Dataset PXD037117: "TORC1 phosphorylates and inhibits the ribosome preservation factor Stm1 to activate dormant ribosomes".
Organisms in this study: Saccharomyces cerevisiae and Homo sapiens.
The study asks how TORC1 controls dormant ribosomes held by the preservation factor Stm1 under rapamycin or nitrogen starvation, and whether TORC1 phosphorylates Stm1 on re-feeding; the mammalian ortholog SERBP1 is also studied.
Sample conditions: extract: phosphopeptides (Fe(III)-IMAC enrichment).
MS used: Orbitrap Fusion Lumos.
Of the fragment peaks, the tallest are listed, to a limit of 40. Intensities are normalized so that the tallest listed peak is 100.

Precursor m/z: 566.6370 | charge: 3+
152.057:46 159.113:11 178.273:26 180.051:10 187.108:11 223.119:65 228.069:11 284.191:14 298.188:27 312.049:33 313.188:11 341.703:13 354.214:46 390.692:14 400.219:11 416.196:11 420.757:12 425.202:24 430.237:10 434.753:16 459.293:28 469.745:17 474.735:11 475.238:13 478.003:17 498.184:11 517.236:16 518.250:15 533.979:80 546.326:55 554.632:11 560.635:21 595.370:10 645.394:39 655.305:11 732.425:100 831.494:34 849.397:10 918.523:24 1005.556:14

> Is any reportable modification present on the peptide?
Yes, list phosphorylation on S4.

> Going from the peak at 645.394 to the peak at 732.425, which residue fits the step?
gap=87.031; residue=serine (S); residue mass=87.032

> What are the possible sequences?
KRQS[+79.9663]ISSVSVSPSKK
Probability: 0.98

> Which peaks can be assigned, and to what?
732.425 → y7
533.979 → prec-98^3
546.326 → y5
645.394 → y6
831.494 → y8
459.293 → y4
298.188 → b5-98^2
918.523 → y9
425.202 → b7-18^2
560.635 → prec-18^3
434.753 → b8-98^2
518.250 → b9-18^2
390.692 → b6^2
1005.556 → y10
341.703 → b6-98^2
475.238 → b8-18^2+i
474.735 → b8-18^2
159.113 → SV-28 internal
187.108 → SV internal
313.188 → PSK internal
400.219 → SPSK internal
595.370 → b5-98
849.397 → b7-18